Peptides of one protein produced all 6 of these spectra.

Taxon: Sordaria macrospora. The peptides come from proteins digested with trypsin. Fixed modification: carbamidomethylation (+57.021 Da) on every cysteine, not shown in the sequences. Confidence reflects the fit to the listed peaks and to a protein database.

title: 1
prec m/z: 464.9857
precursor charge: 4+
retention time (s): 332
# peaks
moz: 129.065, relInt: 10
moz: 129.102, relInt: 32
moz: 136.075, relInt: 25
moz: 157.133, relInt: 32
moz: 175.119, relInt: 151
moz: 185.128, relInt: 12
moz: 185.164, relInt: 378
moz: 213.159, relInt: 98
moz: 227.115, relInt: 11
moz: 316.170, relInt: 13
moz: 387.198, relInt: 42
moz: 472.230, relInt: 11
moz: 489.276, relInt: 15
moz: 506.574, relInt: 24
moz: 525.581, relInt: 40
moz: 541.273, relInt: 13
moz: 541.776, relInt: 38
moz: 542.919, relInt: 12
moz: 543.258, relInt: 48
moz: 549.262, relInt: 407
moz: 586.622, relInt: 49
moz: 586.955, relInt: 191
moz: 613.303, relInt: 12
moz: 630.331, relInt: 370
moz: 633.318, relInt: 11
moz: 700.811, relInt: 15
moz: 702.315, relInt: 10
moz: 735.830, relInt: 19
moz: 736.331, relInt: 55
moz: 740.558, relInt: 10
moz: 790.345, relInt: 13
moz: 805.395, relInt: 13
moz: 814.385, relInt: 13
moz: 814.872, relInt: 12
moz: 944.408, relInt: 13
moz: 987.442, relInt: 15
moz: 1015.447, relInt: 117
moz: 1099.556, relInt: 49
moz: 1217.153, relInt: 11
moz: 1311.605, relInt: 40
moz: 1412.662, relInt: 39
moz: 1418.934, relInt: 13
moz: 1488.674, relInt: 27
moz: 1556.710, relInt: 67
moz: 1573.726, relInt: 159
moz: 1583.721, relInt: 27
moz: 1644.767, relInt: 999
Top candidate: VLAGSTNDRSPESRPDR
Certainty: near certain
What each peak is: 175.119 y1, 387.198 y3, 630.331 y5, 472.230 y8^2+, 1099.556 y9, 1573.726 y14, 1644.767 y15, 586.622 y16^3+, 213.159 b2, 613.303 y5-17, 1311.605 y11-17, 1556.710 y14-17, 185.164 a2, 129.065 int(AG), 157.133 int(LA-28), 185.128 int(LA)

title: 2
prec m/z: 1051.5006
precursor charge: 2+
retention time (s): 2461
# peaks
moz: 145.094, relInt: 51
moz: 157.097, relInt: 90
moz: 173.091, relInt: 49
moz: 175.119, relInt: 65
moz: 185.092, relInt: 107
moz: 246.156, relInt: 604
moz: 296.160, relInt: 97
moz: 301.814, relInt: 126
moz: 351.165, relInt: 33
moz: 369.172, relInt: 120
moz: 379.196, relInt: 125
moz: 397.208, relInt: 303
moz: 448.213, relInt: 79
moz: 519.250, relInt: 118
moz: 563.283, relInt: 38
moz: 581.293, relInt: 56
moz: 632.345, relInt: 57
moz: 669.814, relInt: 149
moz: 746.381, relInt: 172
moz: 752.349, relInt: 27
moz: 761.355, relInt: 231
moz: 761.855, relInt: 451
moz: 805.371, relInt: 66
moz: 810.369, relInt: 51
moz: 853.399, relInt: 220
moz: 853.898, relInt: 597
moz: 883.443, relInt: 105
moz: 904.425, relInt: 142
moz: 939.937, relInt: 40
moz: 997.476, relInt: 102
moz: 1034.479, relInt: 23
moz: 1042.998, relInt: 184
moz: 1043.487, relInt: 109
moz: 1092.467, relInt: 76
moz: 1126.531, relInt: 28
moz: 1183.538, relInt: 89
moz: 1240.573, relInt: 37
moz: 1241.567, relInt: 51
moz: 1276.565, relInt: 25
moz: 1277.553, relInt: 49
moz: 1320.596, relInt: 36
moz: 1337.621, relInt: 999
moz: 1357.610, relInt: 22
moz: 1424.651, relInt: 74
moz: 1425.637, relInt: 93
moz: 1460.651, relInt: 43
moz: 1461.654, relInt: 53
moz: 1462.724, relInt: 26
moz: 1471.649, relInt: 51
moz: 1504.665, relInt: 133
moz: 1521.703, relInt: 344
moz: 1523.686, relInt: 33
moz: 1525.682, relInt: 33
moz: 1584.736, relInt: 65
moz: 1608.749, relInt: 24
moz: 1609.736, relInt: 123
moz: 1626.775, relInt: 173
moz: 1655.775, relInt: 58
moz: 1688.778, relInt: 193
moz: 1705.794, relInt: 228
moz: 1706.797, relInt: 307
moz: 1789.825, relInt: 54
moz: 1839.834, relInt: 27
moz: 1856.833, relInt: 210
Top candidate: (pyro)-QIATPSPSPGGENHNLASDAR
Certainty: near certain
What each peak is: 175.119 y1, 246.156 y2, 448.213 y4, 519.250 y5, 632.345 y6, 746.381 y7, 883.443 y8, 997.476 y9, 1126.531 y10, 1183.538 y11, 1240.573 y12, 1337.621 y13, 1424.651 y14, 1521.703 y15, 761.355 y15^2+, 1608.749 y16, 1705.794 y17, 853.399 y17^2+, 296.160 b3, 397.208 b4, 581.293 b6, 1856.833 b19, 1320.596 y13-17, 1504.665 y15-17, 752.349 y15-18^2+, 1688.778 y17-17, 1789.825 y18-17, 379.196 b4-18, 563.283 b6-18, 669.814 b14-18^2+, 1839.834 b19-17, 1042.998 precursor-17^2+, 157.097 int(PS-28), 173.091 int(AT), 185.092 int(PS), 1241.567 y12 isotope, 1706.797 y17 isotope

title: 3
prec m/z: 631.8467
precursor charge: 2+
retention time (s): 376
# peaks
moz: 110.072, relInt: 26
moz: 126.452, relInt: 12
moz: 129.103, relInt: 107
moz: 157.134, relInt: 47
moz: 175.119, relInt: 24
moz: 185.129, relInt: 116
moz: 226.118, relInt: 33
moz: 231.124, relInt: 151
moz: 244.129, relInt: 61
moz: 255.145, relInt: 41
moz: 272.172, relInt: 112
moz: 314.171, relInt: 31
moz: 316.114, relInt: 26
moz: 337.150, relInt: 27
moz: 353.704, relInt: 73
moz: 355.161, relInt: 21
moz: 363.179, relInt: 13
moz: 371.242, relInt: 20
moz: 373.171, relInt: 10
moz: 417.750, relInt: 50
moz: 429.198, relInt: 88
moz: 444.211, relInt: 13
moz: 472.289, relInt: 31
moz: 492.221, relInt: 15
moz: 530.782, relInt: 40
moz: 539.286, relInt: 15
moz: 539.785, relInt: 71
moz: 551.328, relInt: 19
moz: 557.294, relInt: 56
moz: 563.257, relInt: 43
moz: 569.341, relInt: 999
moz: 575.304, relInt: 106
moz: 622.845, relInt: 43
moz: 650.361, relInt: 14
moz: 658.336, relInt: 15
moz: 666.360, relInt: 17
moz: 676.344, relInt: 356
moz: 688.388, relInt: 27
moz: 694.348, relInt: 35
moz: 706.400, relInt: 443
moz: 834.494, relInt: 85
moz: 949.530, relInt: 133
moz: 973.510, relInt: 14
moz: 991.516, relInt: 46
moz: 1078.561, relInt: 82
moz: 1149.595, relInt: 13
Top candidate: IAEDKHPTVPR
Certainty: near certain
What each peak is: 175.119 y1, 272.172 y2, 371.242 y3, 472.289 y4, 569.341 y5, 706.400 y6, 353.704 y6^2+, 834.494 y7, 417.750 y7^2+, 949.530 y8, 1078.561 y9, 539.785 y9^2+, 1149.595 y10, 575.304 y10^2+, 185.129 b2, 314.171 b3, 429.198 b4, 557.294 b5, 694.348 b6, 991.516 b9, 255.145 y2-17, 551.328 y5-18, 688.388 y6-18, 530.782 y9-18^2+, 539.286 b5-18, 676.344 b6-18, 973.510 b9-18, 157.134 a2, 666.360 a6, 622.845 precursor-18^2+, 244.129 int(DK), 316.114 int(AED), 355.161 int(EDK-18), 373.171 int(EDK), 444.211 int(AEDK), 110.072 imm. H

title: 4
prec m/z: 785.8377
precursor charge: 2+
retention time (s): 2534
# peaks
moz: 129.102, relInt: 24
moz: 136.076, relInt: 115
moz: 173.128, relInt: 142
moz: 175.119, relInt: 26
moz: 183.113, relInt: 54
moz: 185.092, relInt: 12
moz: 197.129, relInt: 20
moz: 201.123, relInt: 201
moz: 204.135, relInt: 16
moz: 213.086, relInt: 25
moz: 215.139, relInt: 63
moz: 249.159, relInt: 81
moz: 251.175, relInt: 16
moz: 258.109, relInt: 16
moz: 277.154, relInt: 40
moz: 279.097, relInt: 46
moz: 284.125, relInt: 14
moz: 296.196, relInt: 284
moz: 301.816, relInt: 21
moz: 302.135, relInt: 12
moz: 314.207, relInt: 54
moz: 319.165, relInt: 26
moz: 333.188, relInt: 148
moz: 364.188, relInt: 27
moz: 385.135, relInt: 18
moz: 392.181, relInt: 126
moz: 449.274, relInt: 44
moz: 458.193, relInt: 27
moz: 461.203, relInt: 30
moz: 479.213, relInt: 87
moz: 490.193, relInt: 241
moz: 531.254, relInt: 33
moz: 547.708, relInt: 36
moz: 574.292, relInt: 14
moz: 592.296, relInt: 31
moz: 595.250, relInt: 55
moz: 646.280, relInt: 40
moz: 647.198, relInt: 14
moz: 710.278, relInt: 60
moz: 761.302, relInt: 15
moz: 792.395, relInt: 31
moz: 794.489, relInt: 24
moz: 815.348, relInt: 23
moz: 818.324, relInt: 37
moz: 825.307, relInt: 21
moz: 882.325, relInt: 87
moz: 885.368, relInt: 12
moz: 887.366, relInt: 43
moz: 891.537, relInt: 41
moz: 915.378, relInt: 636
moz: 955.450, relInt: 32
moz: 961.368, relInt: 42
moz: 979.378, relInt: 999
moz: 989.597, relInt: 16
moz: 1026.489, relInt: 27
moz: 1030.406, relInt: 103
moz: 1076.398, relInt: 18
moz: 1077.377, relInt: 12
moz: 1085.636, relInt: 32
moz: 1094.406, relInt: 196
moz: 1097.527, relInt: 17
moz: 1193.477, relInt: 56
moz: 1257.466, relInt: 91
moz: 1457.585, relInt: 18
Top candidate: ISLYDPGDDM(ox)DGTR
Certainty: near certain
What each peak is: 175.119 y1, 333.188 y3, 595.250 y5, 710.278 y6, 825.307 y7, 882.325 y8, 979.378 y9, 490.193 y9^2+, 1094.406 y10, 547.708 y10^2+, 1257.466 y11, 1457.585 y13, 201.123 b2, 314.207 b3, 592.296 b5, 531.254 y5-64, 646.280 y6-64, 761.302 y7-64, 818.324 y8-64, 915.378 y9-64, 961.368 y9-18, 458.193 y9-64^2+, 1030.406 y10-64, 1076.398 y10-18, 1077.377 y10-17, 1193.477 y11-64, 183.113 b2-18, 296.196 b3-18, 574.292 b5-18, 173.128 a2, 185.092 int(DP-28), 213.086 int(DP), 249.159 int(LY-28), 277.154 int(LY), 279.097 int(YD), 364.188 int(SLY), 385.135 int(DPGD), 392.181 int(LYD), 479.213 int(SLYD), 647.198 int(PGDDM(ox)D), 136.076 imm. Y

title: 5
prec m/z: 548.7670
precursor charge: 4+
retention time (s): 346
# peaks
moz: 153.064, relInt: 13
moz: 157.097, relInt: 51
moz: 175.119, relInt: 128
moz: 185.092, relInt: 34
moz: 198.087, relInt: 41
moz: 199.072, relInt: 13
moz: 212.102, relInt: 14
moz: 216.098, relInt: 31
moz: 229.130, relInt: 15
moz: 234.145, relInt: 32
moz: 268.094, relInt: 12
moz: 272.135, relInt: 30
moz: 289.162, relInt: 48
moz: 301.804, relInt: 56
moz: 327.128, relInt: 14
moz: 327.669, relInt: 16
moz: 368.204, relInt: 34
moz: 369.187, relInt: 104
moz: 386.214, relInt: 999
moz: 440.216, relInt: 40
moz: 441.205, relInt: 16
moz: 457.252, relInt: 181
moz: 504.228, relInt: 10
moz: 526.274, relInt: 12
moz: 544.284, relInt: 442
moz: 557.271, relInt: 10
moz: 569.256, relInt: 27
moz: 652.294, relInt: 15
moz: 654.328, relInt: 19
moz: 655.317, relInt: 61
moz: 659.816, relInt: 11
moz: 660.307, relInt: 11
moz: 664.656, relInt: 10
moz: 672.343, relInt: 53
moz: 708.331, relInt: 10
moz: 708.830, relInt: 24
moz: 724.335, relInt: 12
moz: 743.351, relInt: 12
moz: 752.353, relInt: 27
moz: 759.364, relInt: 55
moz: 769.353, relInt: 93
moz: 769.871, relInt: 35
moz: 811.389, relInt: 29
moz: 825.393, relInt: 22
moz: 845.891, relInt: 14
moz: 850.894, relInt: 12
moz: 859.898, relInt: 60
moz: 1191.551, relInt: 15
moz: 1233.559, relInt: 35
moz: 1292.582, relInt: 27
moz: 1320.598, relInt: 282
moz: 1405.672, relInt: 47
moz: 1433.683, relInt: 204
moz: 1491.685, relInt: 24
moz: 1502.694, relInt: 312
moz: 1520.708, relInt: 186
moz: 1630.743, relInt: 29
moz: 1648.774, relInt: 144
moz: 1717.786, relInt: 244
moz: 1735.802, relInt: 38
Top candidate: SPESRPDRHEELSQSAPNR
Certainty: near certain
What each peak is: 175.119 y1, 289.162 y2, 386.214 y3, 457.252 y4, 229.130 y4^2+, 544.284 y5, 672.343 y6, 769.871 y13^2+, 185.092 b2, 557.271 b5, 654.328 b6, 327.669 b6^2+, 769.353 b7, 1191.551 b10, 1320.598 b11, 1433.683 b12, 1520.708 b13, 1648.774 b14, 1735.802 b15, 272.135 y2-17, 368.204 y3-18, 369.187 y3-17, 526.274 y5-18, 655.317 y6-17, 652.294 b11-17^2+, 708.331 b12-18^2+, 708.830 b12-17^2+, 1502.694 b13-18, 752.353 b13-17^2+, 1630.743 b14-18, 1717.786 b15-18, 859.898 b15-17^2+, 157.097 a2, 198.087 int(SQ-18), 212.102 int(PN), 216.098 int(SQ)

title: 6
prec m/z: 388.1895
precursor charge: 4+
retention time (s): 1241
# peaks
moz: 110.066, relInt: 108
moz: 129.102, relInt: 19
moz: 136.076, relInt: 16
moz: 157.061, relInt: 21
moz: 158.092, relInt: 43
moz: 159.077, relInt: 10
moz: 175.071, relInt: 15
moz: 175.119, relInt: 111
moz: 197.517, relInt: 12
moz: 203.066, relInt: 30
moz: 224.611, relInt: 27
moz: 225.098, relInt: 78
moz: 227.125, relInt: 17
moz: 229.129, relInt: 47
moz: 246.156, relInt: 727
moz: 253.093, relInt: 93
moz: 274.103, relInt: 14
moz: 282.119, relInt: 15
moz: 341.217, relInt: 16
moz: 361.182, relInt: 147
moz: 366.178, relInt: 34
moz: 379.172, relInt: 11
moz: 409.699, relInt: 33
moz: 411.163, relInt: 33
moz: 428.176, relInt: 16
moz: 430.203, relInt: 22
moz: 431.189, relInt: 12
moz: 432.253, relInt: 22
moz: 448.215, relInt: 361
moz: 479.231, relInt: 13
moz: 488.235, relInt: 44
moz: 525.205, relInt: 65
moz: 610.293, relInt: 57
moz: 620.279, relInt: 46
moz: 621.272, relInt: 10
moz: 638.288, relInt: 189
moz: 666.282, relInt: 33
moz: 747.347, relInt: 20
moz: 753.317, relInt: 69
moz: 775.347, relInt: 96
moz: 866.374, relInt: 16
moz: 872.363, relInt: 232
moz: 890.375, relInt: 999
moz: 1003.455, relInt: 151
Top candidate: HSGENIHDLVSDAR
Certainty: near certain
What each peak is: 175.119 y1, 246.156 y2, 361.182 y3, 448.215 y4, 224.611 y4^2+, 225.098 b2, 282.119 b3, 411.163 b4, 525.205 b5, 638.288 b6, 775.347 b7, 890.375 b8, 1003.455 b9, 158.092 y1-17, 229.129 y2-17, 430.203 y4-18, 431.189 y4-17, 620.279 b6-18, 379.172 b7-18^2+, 872.363 b8-18, 610.293 a6, 747.347 a7, 175.071 int(SD-28), 203.066 int(SD), 253.093 int(HD), 274.103 int(SGE), 366.178 int(IHD)

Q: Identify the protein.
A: Uncharacterized protein (SMACR_07974, A0A8S8ZUF5).

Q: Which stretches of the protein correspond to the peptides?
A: ISLYDPGDDMDGTR (26-39), VLAGSTNDRSPESRPDR (363-379), SPESRPDRHEELSQSAPNR (372-390), IAEDKHPTVPR (711-721), QIATPSPSPGGENHNLASDAR (753-773), HSGENIHDLVSDAR (805-818).

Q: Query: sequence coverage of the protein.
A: Coverage: 88 of 911 residues, 10%.